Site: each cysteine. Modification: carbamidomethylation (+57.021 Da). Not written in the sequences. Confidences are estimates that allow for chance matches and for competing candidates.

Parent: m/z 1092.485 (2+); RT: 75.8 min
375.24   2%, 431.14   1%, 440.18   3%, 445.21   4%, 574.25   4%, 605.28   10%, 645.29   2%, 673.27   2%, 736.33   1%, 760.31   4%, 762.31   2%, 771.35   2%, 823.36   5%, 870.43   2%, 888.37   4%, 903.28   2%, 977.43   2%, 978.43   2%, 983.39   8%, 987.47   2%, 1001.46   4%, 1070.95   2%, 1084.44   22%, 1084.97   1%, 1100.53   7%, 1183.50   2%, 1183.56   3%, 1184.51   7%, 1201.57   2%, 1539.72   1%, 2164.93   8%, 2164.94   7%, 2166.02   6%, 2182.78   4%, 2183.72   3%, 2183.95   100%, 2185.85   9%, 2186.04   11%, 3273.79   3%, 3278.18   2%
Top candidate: MVVDEADQLVTCSMDDTVR, 0.99
Modifications: only the fixed ones
Chemical formula: C87H146N24O35S3
Explained intensity: 70%
Backbone bonds with an ion: 13 of 18
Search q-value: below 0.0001
Neutral mass: 2182.955 Da
Order not shown by the fragments: M1-V2, V3-D4, T17-R19
Ion assignments: 375.24 -> y3 | 605.28 -> y5 | 736.33 -> y6 | 823.36 -> y7 | 983.39 -> y8 | 1084.44 -> y9 | 1183.50 -> y10 | 977.43 -> y17++ | 445.21 -> b4 | 574.25 -> b5 | 645.29 -> b6 | 760.31 -> b7 | 888.37 -> b8 | 1001.46 -> b9 | 1100.53 -> b10 | 1201.57 -> b11 | 1183.56 -> b11-H2O | 2183.95 -> prec | 431.14 -> internal DEAD

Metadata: Proteins were proteolysed with trypsin. The peptides were measured on timsTOF Pro.